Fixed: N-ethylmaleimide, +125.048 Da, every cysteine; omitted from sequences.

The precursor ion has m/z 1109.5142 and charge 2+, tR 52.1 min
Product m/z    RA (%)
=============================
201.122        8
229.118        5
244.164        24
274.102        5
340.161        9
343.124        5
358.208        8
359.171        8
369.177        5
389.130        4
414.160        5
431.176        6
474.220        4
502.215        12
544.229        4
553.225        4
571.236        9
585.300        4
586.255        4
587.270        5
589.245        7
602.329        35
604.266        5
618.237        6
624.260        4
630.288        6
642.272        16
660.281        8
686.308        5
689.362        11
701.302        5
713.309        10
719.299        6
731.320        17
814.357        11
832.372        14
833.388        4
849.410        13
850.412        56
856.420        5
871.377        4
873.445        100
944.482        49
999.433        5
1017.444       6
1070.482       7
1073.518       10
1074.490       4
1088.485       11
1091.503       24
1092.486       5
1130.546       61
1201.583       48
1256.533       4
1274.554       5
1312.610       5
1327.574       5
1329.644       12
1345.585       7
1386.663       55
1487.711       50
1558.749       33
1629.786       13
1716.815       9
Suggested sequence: DISDASAATGQAGEAPSSPFNPK
Match confidence: almost certain
Next best: none close
Molecular formula: C93H144N26O37 | Matched intensity: 81% | Source protein: tRNA pseudouridine synthase 1 (FGENESH: predicted gene_9.132, A0A0K3CKG4) | Protein positions: 40-62 | Taxon: Rhodotorula toruloides
Ions assigned: 201.12 is a2; 229.12 is b2; 244.16 is y2; 274.10 is int(SDA); 358.21 is y3; 359.17 is int(PFN); 369.18 is int(PSSP); 431.18 is b4; 474.22 is a5; 502.22 is b5; 571.24 is b6-18; 585.30 is y5-17; 589.25 is b6; 602.33 is y5; 630.29 is int(PSSPFN); 642.27 is b7-18; 660.28 is b7; 689.36 is y6; 713.31 is b8-18; 731.32 is b8; 814.36 is b9-18; 832.37 is b9; 856.42 is y8-17; 871.38 is b10-18; 873.45 is y8; 944.48 is y9; 999.43 is b11-18; 1017.44 is b11; 1070.48 is b12-18; 1073.52 is y10; 1088.49 is b12; 1130.55 is y11; 1201.58 is y12; 1256.53 is b14-18; 1274.55 is b14; 1312.61 is y13-17; 1327.57 is b15-18; 1329.64 is y13; 1345.59 is b15; 1386.66 is y14; 1487.71 is y15; 1558.75 is y16; 1629.79 is y17; 1716.82 is y18

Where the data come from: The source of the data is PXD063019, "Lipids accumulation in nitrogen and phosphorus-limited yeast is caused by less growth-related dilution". Species listed for the study: Yarrowia lipolytica and Rhodotorula toruloides. Experimental condition: strain: IFO0880; material: cells; method: label-free data-dependent acquisition, Orbitrap Fusion Lumos. Protein digestion was performed with trypsin. These are HCD spectra.